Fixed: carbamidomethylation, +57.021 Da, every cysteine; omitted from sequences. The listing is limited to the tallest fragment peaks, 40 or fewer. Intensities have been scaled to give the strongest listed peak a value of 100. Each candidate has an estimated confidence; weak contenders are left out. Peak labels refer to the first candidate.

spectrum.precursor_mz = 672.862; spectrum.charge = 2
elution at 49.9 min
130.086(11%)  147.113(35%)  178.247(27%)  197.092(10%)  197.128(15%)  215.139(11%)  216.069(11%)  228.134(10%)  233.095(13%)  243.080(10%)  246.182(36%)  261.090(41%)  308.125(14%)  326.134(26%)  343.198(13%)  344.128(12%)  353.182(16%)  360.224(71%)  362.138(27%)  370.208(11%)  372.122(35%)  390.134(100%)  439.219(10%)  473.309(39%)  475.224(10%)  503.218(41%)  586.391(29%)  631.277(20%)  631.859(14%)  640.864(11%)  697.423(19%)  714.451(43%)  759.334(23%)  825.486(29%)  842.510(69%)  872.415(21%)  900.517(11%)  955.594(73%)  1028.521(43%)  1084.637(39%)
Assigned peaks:
- 147.113: y1
- 246.182: y2
- 360.224: y3
- 473.309: y4
- 586.391: y5
- 714.451: y6
- 842.510: y7
- 955.594: y8
- 1084.637: y9
- 261.090: b2
- 390.134: b3
- 503.218: b4
- 631.277: b5
- 759.334: b6
- 872.415: b7
- 130.086: y1-NH3
- 343.198: y3-NH3
- 697.423: y6-NH3
- 825.486: y7-NH3
- 197.092: b2-CH4SO
- 243.080: b2-H2O
- 326.134: b3-CH4SO
- 372.122: b3-H2O
- 439.219: b4-CH4SO
- 233.095: a2
- 362.138: a3
- 475.224: a4
- 640.864: prec-CH4SO++
- 228.134: int(LN)
- 370.208: int(LQQ)
Rank 1: [+26.0157]-M[+15.9949]SELQQLLNVK
ID confidence: 0.90
PTMs: an acetaldehyde adduct on the N-terminus and oxidation on M1
Intensity explained: 84%
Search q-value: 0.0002
Observed mass: 1343.709 Da
Residues whose order the peaks leave open: M1-S2

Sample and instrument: The material is from Prevotella intermedia ATCC 25611 = DSM 20706. Sample conditions: strain: ATCC 25611. The proteins were cleaved with trypsin. Instrument | Orbitrap Fusion Lumos.